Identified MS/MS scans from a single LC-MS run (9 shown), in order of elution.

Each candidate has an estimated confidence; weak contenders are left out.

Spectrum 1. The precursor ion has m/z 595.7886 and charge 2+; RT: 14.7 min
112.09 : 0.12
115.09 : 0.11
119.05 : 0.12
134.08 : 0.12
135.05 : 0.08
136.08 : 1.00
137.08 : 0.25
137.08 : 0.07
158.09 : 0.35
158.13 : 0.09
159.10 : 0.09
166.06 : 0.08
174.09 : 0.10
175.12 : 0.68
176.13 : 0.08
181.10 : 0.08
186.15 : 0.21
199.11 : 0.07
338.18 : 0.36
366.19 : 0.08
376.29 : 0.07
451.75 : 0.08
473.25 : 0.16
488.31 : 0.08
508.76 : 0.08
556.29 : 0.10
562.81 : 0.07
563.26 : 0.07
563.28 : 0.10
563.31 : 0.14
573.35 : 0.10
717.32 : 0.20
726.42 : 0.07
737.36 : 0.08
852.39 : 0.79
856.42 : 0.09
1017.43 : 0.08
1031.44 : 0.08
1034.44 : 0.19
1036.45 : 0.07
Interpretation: (tmt)-AGDTYDYR selected as M+1, probable, 90%
Annotation: 112.09 [Imm-R-NH3], 136.08 [Imm-Y], 158.09 [y1-NH3], 175.12 [y1], 338.18 [y2], 473.25 [b3], 556.29 [b4-H2O], 717.32 [y5], 737.36 [b5], 852.39 [b6]

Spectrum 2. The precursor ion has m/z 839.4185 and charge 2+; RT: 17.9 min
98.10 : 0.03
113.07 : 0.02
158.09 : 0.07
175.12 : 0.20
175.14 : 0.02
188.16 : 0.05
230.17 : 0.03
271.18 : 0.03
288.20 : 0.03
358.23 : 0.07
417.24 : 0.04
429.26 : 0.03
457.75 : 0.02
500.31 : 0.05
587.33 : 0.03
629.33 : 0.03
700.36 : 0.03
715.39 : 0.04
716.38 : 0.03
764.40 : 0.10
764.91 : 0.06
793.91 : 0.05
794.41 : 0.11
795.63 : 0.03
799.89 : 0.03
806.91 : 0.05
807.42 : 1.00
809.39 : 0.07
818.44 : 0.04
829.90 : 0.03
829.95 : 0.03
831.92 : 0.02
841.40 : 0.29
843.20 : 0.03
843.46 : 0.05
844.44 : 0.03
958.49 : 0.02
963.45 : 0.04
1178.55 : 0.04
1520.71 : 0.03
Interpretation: (tmt)-QAASGAGAAAM(ox)EELR, secure, 99%
Annotation: 158.09 [y1-NH3], 175.12 [y1], 230.17 [cleaved tag], 271.18 [y2-NH3], 358.23 [b1], 417.24 [y3], 429.26 [b2], 500.31 [b3], 587.33 [b4], 700.36 [y6-CH4SO], 715.39 [b6], 807.42 [prec-CH4SO^2], 843.46 [b8], 963.45 [y9], 1178.55 [y12]

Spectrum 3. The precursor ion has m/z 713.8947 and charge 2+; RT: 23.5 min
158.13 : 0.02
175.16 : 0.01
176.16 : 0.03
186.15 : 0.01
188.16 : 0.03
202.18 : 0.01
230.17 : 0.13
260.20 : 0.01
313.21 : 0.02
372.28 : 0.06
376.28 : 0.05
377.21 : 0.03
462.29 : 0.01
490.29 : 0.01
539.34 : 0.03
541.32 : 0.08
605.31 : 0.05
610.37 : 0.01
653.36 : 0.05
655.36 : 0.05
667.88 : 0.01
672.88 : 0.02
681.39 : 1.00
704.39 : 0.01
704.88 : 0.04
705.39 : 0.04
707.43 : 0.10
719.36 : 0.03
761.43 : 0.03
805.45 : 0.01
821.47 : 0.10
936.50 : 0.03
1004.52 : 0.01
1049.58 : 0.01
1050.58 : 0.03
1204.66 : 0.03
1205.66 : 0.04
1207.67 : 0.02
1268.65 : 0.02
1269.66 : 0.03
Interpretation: (tmt)-M(ox)IDNPAYK(tmt) selected as M+1, secure, 99%
Annotation: 230.17 [cleaved tag], 376.28 [y1], 377.21 [b1], 462.29 [a2], 490.29 [b2], 539.34 [y2], 541.32 [b3-CH4SO], 605.31 [b3], 610.37 [y3], 655.36 [b4-CH4SO], 681.39 [prec-CH4SO^2], 704.39 [prec-H2O^2], 704.88 [prec-NH3^2], 707.43 [y4], 719.36 [b4], 821.47 [y5], 936.50 [y6], 1049.58 [y7], 1050.58 [y7 13C]

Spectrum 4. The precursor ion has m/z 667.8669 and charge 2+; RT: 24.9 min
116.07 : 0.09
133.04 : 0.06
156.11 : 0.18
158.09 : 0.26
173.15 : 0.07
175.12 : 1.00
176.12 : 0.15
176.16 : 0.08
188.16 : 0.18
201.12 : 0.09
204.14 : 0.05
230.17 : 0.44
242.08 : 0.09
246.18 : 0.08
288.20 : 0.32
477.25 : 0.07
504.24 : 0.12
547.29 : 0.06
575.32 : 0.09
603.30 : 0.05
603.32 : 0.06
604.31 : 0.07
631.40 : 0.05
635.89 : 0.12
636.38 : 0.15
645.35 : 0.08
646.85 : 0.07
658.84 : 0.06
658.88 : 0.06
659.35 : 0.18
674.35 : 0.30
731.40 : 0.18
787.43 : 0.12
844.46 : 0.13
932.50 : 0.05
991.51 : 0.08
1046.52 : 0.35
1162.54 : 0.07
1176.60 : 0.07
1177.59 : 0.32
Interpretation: (tmt)-NC(cam)VAIGSDLR selected as M+1, probable, 90%
Annotation: 133.04 [Imm-C(cam)], 158.09 [y1-NH3], 175.12 [y1], 176.12 [y1 13C], 230.17 [cleaved tag], 288.20 [y2], 504.24 [b2], 547.29 [y5], 575.32 [a3], 603.32 [b3], 658.84 [prec-NH3^2], 659.35 [prec-NH3^2 13C], 674.35 [b4], 731.40 [y7], 787.43 [b5], 844.46 [b6], 1046.52 [b8]

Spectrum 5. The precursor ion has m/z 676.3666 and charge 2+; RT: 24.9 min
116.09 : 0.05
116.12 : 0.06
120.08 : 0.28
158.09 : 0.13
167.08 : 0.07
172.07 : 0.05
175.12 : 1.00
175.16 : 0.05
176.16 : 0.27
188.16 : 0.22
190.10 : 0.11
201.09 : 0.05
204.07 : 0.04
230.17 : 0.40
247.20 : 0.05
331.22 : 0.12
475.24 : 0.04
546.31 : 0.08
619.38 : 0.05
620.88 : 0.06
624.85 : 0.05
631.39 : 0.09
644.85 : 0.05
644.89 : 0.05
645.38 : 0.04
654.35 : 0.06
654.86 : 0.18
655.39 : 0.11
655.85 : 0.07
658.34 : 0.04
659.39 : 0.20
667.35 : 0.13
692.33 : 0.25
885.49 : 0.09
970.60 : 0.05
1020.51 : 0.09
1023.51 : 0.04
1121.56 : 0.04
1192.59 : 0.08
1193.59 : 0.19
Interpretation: (tmt)-TTNLPEGSFR selected as M+1, secure, 98%
Annotation: 120.08 [Imm-F], 158.09 [y1-NH3], 175.12 [y1], 230.17 [cleaved tag], 331.22 [b1], 546.31 [b3], 631.39 [a4], 659.39 [b4], 667.35 [prec-NH3^2], 692.33 [y6], 885.49 [b6], 1020.51 [y9]

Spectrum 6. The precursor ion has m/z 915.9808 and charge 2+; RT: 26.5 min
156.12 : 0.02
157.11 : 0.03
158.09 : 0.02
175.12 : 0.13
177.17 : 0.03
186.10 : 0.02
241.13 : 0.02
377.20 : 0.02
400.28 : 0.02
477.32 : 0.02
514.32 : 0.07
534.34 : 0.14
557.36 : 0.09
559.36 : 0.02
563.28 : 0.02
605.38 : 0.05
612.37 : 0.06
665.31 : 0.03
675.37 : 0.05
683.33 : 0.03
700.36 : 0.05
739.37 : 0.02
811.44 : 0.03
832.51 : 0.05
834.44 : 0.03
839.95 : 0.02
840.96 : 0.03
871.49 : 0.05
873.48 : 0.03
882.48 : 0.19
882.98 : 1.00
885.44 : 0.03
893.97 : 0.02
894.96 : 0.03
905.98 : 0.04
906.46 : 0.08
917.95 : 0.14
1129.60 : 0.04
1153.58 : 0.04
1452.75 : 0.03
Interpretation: (tmt)-M(ox)GQLPVQEPAEEVR selected as M+3, probable, 85%
Annotation: 157.11 [y1-H2O], 158.09 [y1-NH3], 175.12 [y1], 377.20 [b1], 675.37 [b4], 683.33 [y6-NH3], 700.36 [y6], 871.49 [b6], 882.48 [prec-CH4SO^2], 882.98 [prec-CH4SO^2 13C], 1153.58 [y10]

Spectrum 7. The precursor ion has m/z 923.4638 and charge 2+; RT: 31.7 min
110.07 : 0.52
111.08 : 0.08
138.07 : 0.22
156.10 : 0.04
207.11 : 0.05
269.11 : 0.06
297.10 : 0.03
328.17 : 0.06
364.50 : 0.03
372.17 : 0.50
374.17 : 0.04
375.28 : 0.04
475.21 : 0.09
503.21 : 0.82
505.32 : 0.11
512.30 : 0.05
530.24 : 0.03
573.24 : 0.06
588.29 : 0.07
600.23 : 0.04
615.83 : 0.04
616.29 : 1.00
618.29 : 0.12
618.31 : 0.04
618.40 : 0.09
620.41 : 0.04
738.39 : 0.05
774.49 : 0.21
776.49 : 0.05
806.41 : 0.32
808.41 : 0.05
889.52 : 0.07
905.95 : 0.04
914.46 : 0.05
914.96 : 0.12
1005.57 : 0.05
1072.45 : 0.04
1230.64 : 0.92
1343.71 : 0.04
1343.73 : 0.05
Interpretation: AYHMLPEDDGVLEK(tmt), secure, 99%
Annotation: 110.07 [Imm-H], 111.08 [Imm-H 13C], 207.11 [a2], 269.11 [internal-HM], 372.17 [b3], 475.21 [a4], 503.21 [b4], 505.32 [y2], 615.83 [y9^2], 616.29 [b5], 618.40 [y3], 774.49 [y5], 806.41 [y12^2], 889.52 [y6], 914.46 [prec-H2O^2], 914.96 [prec-NH3^2], 1072.45 [b9], 1230.64 [y9], 1343.73 [y10]

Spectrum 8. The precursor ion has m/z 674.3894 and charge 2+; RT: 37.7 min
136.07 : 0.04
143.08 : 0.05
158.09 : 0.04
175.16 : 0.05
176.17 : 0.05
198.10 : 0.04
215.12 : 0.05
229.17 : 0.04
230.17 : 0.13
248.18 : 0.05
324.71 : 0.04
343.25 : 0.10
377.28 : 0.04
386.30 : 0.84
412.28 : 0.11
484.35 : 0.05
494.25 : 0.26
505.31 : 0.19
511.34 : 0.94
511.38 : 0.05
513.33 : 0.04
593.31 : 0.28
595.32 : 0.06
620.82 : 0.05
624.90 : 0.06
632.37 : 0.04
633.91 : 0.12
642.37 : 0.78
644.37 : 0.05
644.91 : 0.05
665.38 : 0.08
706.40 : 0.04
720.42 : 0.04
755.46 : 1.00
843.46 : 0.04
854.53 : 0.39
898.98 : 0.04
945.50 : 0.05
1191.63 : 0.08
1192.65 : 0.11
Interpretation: (tmt)-LC(triox)VLHEK(tmt), probable, 90%
Annotation: 230.17 [cleaved tag], 343.25 [b1], 494.25 [b2], 505.31 [y2], 593.31 [b3], 642.37 [y3], 665.38 [prec-H2O^2], 706.40 [b4], 755.46 [y4], 843.46 [b5], 854.53 [y5]

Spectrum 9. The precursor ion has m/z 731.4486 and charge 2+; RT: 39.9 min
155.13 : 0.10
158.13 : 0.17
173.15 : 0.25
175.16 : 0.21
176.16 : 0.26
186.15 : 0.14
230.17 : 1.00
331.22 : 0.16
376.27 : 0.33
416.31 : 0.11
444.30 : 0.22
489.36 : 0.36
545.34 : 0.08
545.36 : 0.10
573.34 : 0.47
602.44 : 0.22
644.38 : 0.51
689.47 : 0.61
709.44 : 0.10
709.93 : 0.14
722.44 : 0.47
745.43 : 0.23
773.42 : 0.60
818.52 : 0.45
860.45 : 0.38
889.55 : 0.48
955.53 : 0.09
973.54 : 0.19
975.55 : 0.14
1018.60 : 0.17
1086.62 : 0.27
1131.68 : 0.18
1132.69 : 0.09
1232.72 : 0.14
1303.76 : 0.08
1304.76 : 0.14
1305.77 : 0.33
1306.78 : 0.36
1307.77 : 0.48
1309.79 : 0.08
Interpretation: (tmt)-TLEAESLLK(tmt), secure, 99%
Annotation: 230.17 [cleaved tag], 331.22 [b1], 376.27 [y1], 416.31 [a2], 444.30 [b2], 489.36 [y2], 545.34 [a3], 573.34 [b3], 602.44 [y3], 644.38 [b4], 689.47 [y4], 722.44 [prec-H2O^2], 745.43 [a5], 773.42 [b5], 818.52 [y5], 860.45 [b6], 889.55 [y6], 955.53 [b7-H2O], 973.54 [b7], 1018.60 [y7], 1086.62 [b8], 1131.68 [y8]

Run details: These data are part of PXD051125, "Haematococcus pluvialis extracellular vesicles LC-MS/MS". Digestion of the proteins employed trypsin.